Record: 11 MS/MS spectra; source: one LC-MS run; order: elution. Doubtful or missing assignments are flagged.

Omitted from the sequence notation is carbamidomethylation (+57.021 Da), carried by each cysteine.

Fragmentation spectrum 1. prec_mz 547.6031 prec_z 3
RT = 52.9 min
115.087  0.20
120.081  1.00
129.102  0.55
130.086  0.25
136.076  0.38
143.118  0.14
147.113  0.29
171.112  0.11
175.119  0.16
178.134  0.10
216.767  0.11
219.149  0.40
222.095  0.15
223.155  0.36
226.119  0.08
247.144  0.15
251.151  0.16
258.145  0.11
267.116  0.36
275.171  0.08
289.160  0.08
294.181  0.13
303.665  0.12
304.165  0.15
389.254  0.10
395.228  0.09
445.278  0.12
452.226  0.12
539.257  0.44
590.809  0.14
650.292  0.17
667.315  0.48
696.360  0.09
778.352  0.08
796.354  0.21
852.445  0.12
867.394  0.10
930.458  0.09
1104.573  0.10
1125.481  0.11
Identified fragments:
175.119,y(1) +R
289.160,y(2) +N
452.226,y(3) +Y
539.257,y(4) +S
667.315,y(5) +Q
796.354,y(6) +E
867.394,y(7) +A
1125.481,y(10) +GSN
247.144,b(2) +FV
304.165,b(3) +G
650.292,y(5)-17
778.352,y(6)-18
219.149,a(2)
143.118,GL-28 internal
171.112,GL internal
120.081,imm. F
136.076,imm. Y
Top candidate: FVGLVGSNAEQSYNR
Conf.: secure, 99%
Chemical formula: C71H109N21O24
Mass error: -4.8 ppm
Cleavages seen: 10 of 14
Protein: NAD(P)H-dependent oxidoreductase (IGS65_002795, A0AAX1K3Y3)
Location: 3-17
Protein's organism: Streptococcus mutans
Order not shown by the fragments: F1-V2, L4-V5, G6-N8

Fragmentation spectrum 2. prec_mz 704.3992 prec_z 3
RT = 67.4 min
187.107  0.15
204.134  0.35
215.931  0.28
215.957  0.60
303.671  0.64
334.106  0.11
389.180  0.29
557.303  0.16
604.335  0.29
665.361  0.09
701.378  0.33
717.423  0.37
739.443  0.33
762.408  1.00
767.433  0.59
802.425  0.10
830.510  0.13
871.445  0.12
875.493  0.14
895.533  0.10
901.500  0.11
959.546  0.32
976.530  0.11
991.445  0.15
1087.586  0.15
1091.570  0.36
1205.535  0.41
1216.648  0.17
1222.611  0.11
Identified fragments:
604.335,y(5)
717.423,y(6) +I
830.510,y(7) +I
959.546,y(8) +E
1216.648,y(10) +EQ
557.303,b(5)
767.433,b(7) +PI
895.533,b(8) +K
739.443,a(7)
Top candidate: GRELTPIKEQEIISQLTR
Conf.: probable, 90%
Chemical formula: C91H159N27O30
Mass error: +0.5 ppm
Cleavages seen: 7 of 17
Protein: Aspartokinase (IGS65_000050, A0AAX1K2Q1)
Location: 354-371
Protein's organism: Streptococcus mutans
Order not shown by the fragments: G1-T5, P6-I7, E9-Q10, S14-R18
Likely co-fragmented peptide: LGNKETLDVQIVTPENITK/3 at m/z 704.72, with y(6) 701.378, y(7) 802.425, b(8) 871.445, y(8) 901.500

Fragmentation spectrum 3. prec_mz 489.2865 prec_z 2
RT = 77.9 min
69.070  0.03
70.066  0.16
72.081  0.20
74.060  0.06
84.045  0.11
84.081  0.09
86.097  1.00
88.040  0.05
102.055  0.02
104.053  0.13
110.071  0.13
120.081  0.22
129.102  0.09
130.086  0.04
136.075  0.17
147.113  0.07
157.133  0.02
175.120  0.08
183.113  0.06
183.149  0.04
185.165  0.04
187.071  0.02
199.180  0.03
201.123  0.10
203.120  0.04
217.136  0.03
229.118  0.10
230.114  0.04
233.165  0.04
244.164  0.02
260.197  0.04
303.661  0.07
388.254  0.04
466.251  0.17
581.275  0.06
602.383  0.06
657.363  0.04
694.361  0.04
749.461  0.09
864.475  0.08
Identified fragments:
147.113,y(1) +K
260.197,y(2) +L
388.254,y(4) +GA
602.383,y(6) +LT
749.461,y(7) +F
864.475,y(8) +D
229.118,b(2) +ID
129.102,y(1)-18
130.086,y(1)-17
201.123,a(2)
230.114,TGA internal
74.060,imm. T
84.081,imm. K-17
86.097,imm. L/I
88.040,imm. D
120.081,imm. F
Top candidate: IDFLTGALK
Conf.: secure, 99%
Chemical formula: C46H76N10O13
Mass error: -0.9 ppm
Cleavages seen: 6 of 8
Protein: Alpha/beta hydrolase (IGS65_004775, A0AAX1K4X3)
Location: 184-192
Protein's organism: Streptococcus mutans
Order not shown by the fragments: L4-T5, G6-A7

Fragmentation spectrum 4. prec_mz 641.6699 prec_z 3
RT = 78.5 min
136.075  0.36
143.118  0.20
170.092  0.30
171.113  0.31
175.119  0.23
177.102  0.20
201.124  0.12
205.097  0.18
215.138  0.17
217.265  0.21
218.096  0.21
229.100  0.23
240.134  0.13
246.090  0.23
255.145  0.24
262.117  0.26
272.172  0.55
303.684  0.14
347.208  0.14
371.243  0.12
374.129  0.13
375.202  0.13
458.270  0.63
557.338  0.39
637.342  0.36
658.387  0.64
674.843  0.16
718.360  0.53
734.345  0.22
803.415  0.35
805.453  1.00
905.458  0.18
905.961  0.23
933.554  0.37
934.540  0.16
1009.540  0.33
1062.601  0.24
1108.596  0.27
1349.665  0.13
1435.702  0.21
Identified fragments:
175.119,y(1) +R
272.172,y(2) +P
371.243,y(3) +V
458.270,y(4) +S
557.338,y(5) +V
658.387,y(6) +T
805.453,y(7) +F
933.554,y(8) +K
1062.601,y(9) +E
674.843,y(12)^2 +GND
1435.702,y(13) +S
718.360,y(13)^2
803.415,y(15)^2 +GL
905.458,y(17)^2 +GF
171.113,b(2) +LG
375.202,b(4) +FG
255.145,y(2)-17
143.118,a(2)
347.208,a(4)
177.102,GF-28 internal
201.124,LS internal
205.097,GF internal
262.117,GFG internal
374.129,SGND internal
905.961,y(17)^2 13C
Top candidate: LGFGLSGNDEKFTVSVPR
Conf.: secure, 99%
Chemical formula: C86H135N23O27
Mass error: -1.0 ppm
Cleavages seen: 15 of 17
Protein: Phenylalanine--tRNA ligase beta subunit (pheT, Q8CWX2)
Location: 438-455
Protein's organism: Streptococcus mutans
Order not shown by the fragments: G7-D9

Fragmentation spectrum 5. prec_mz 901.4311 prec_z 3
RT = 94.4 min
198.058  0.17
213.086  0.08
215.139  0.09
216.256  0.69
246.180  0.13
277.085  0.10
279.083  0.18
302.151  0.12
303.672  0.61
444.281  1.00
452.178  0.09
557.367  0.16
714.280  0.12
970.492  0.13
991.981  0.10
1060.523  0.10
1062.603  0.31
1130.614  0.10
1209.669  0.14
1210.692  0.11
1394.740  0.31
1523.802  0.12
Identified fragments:
246.180,y(2) +VK
444.281,y(4) +PT
557.367,y(5) +L
1062.603,y(9)
1209.669,y(10) +F
1394.740,y(12) +GQ
1523.802,y(13) +E
970.492,y(17)^2
302.151,b(3) +GIM
213.086,PD internal
277.085,M[Oxidation]E internal
279.083,MM[Oxidation] internal
Top candidate: GIMM[Oxidation]ENAGPDFEGQFYDKVLPTVK
Conf.: favoured, 75%
Runners-up: GIM[Oxidation]MENAGPDFEGQFYDKVLPTVK, outside chance, 10%
Protein: Isoleucine--tRNA ligase (ileS, Q8DVD3)
Location: 354-377
Protein's organism: Streptococcus mutans

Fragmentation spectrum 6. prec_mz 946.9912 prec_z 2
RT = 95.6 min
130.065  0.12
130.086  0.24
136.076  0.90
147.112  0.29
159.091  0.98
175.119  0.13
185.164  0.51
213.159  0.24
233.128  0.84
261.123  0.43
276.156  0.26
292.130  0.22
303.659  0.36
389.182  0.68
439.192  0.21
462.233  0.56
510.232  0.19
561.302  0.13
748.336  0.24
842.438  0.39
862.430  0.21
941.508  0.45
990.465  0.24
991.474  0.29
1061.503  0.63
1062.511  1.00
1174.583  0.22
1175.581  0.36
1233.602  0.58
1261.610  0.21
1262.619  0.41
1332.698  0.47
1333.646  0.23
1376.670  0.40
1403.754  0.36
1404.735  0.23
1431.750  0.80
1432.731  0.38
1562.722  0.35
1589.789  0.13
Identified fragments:
147.112,y(1) +K
276.156,y(2) +E
462.233,y(3) +W
561.302,y(4) +V
842.438,b(8)
941.508,b(9) +V
1233.602,b(11) +YE
1332.698,b(12) +V
1431.750,b(13) +V
130.086,y(1)-17
1403.754,a(13)
136.076,imm. Y
159.091,imm. W
Top candidate: RGLGELTDVYEVVWEK
Conf.: probable, 90%
Chemical formula: C86H133N21O27
Mass error: -0.1 ppm
Cleavages seen: 7 of 15
Protein: Phosphoribosylaminoimidazole-succinocarboxamide synthase (purC, Q8DWL6)
Location: 215-230
Protein's organism: Streptococcus mutans
Order not shown by the fragments: R1-D8, Y10-E11

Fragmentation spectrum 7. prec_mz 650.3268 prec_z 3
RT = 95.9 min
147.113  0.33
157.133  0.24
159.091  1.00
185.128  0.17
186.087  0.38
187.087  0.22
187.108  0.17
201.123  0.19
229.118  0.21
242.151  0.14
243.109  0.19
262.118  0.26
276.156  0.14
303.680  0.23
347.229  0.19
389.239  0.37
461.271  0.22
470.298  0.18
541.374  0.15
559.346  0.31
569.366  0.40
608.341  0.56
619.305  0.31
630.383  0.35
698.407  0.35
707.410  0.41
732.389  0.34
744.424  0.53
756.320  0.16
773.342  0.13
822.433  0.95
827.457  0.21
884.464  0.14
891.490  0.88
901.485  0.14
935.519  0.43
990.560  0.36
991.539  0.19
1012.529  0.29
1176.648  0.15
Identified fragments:
147.113,y(1) +K
276.156,y(2) +E
389.239,y(3) +L
559.346,y(5) +GI
630.383,y(6) +A
744.424,y(7) +N
891.490,y(8) +F
990.560,y(9) +V
1176.648,y(10) +W
185.128,b(2) +IA
773.342,b(8)
756.320,b(8)-17
157.133,a(2)
186.087,NA internal
242.151,AGI internal
243.109,NAG internal
262.118,FN internal
159.091,imm. W
Top candidate: IADSNNSAWVFNAGILEK
Conf.: probable, 90%
Chemical formula: C87H133N23O28
Mass error: -5.4 ppm
Cleavages seen: 10 of 17
Protein: Mid-cell-anchored protein Z (mapZ, Q8DVK9)
Location: 441-458
Protein's organism: Streptococcus mutans
Order not shown by the fragments: I1-A2, D3-A8, G14-I15

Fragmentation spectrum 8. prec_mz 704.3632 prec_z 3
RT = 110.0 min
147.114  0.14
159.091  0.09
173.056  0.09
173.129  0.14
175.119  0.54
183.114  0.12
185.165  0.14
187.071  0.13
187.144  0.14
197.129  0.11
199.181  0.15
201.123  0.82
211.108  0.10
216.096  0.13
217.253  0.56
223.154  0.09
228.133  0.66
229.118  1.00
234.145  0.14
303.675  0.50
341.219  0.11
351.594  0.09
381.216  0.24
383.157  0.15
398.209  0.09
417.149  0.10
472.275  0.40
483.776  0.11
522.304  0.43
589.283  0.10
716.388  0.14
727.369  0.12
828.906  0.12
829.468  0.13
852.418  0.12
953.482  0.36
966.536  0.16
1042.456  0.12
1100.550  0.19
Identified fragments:
147.114,y(1) +K
234.145,y(2) +S
381.216,y(3) +F
953.482,y(9)
1100.550,y(10) +F
828.906,y(15)^2
229.118,b(2) +VE
727.369,y(13)-18^2
211.108,b(2)-18
201.123,a(2)
Top candidate: VELLGQSFHFLTDSGVFSK
Conf.: probable, 90%
Chemical formula: C98H147N23O29
Mass error: -2.7 ppm
Cleavages seen: 7 of 18
Protein: Class I SAM-dependent methyltransferase (IGS65_002645, A0AAX1K3U2)
Location: 21-39
Protein's organism: Streptococcus mutans
Order not shown by the fragments: V1-E2, G5-H9, L11-V16

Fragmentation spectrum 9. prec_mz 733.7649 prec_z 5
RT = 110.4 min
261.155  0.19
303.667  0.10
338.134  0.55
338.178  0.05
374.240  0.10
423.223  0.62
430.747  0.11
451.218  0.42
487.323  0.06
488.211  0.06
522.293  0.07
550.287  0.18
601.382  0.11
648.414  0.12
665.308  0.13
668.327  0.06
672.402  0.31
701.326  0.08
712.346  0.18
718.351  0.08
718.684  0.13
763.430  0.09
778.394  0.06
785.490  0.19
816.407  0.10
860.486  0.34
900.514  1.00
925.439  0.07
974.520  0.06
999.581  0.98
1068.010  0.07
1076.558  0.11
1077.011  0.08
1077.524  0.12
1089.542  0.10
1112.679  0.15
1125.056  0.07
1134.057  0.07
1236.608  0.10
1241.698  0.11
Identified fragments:
648.414,y(5)
763.430,y(6) +D
860.486,y(7) +P
430.747,y(7)^2
974.520,y(8) +N
1089.542,y(9) +D
1236.608,y(10) +F
1076.558,y(18)^2
1077.011,b(18)^2
718.351,b(18)^3
1068.010,b(18)-18^2
1125.056,b(19)-17^2
718.684,b(18)^3 13C
Top candidate: EFKDYLTPDRFTHSSITNIYFDNPDFQLIK
Conf.: probable, 90%
Chemical formula: C170H246N40O51
Mass error: -0.1 ppm
Cleavages seen: 8 of 29
Protein: Polyphosphate polymerase domain-containing protein (IGS65_008905, A0AAX1K205)
Location: 30-59
Protein's organism: Streptococcus mutans
Order not shown by the fragments: E1-T12, H13-N18, I19-Y20, F26-K30
Likely co-fragmented peptide: EPEIVDLANLLNK/2 at m/z 734.41, with y(2) 261.155, y(3) 374.240, y(4) 487.323, y(6) 672.402, y(7) 785.490, y(8) 900.514, y(9) 999.581, y(11) 1241.698

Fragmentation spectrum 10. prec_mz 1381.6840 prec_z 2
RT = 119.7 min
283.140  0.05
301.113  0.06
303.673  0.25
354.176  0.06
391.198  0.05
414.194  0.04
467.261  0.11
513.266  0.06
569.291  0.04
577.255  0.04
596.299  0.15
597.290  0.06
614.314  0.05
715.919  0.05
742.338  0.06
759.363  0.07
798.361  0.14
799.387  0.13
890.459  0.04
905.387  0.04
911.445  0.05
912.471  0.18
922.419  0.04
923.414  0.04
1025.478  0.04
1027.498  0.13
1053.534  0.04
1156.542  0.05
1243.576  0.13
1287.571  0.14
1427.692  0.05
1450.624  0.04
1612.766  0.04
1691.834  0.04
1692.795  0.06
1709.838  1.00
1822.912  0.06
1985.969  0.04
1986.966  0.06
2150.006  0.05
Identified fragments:
799.387,y(6)
912.471,y(7) +I
1027.498,y(8) +D
1156.542,y(9) +E
1243.576,y(10) +S
1427.692,y(12) +AI
1612.766,y(14) +GQ
1709.838,y(15) +P
1822.912,y(16) +I
1985.969,y(17) +Y
614.314,b(6)
1053.534,b(9) +YYI
798.361,y(14)-17^2
1691.834,y(15)-18
1692.795,y(15)-17
596.299,b(6)-18
597.290,b(6)-17
759.363,b(7)-18
922.419,b(8)-18
923.414,b(8)-17
283.140,PGQ internal
301.113,GEN internal
354.176,PGQA internal
414.194,GENI internal
1986.966,y(17) 13C
Top candidate: TVGENIYYIPGQAISEDINFDYIK
Conf.: probable, 90%
Chemical formula: C127H188N28O41
Mass error: +1.7 ppm
Cleavages seen: 11 of 23
Protein: Phosphoribosylformylglycinamidine synthase, (FGAM synthase) (purL, Q8DWL5)
Location: 817-840
Protein's organism: Streptococcus mutans
Order not shown by the fragments: T1-I6, G11-Q12, A13-I14, N19-K24

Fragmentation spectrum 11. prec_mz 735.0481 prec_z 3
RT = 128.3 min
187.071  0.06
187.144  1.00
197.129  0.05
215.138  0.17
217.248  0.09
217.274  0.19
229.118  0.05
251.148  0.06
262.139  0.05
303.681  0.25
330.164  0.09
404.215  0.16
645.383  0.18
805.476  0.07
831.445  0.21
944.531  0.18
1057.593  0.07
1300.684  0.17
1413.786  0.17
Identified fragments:
262.139,y(2) +DK
404.215,y(4) +AA
645.383,y(6) +LK
831.445,y(8) +AD
944.531,y(9) +L
1300.684,y(12) +DQL
1413.786,y(13) +L
215.138,b(2) +TI
330.164,b(3) +D
197.129,b(2)-18
187.144,a(2)
187.071,DA internal
229.118,ID internal
Top candidate: TIDAGSNMLDQLLADLKAADK
Conf.: probable, 90%
Chemical formula: C93H159N25O34S
Mass error: +1.0 ppm
Cleavages seen: 9 of 20
Protein: Alanine--tRNA ligase (alaS, Q8CWY0)
Location: 366-386
Protein's organism: Streptococcus mutans
Order not shown by the fragments: T1-I2, A4-M8, D10-L12, A14-D15, L16-K17, D20-K21

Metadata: The sample was prepared from Streptococcus mutans serotype C. Sample details: material: cytoplasmic membrane; medium: Terleckyj defined medium; genotype: wild type. enzyme=trypsin. The instrument was Q Exactive HF.